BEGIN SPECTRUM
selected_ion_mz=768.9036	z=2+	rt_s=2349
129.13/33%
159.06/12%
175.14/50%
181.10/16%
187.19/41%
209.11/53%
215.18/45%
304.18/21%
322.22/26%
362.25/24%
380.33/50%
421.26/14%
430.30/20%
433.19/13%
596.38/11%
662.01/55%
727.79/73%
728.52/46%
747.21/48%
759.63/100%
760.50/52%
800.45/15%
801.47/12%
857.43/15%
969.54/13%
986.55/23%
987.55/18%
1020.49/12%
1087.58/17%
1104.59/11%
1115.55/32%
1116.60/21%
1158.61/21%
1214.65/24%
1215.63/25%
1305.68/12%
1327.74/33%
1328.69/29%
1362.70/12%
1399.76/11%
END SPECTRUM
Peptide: HALVEADIAIQ[Deamidated]AER (likely, 75%) or none of these (long shot, 25%)
Measured neutral mass: 1535.793 Da
Explained peaks: y1 at 175.14; y7 at 801.47; y9 at 987.55; y10 at 1116.60; y11 at 1215.63; y12 at 1328.69; y13 at 1399.76; b2 at 209.11; b3 at 322.22; b4 at 421.26; b13 at 1362.70; y9-H2O at 969.54; a2 at 181.10; y2 or b3-H2O at 304.18; prec-H2O 2+ at 759.63

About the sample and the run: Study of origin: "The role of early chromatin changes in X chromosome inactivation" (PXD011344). Derived from Mus musculus. Sample details: strain: TX1072 female embryonic stem cell line or derived clone; material: embryonic stem cell nuclear extract; extract: anti-FLAG immunoprecipitation, on-bead digest. Enzyme: trypsin. Data were collected with HCD fragmentation on Orbitrap Fusion. Fragments were measured at unit resolution, so match them within 0.5 m/z.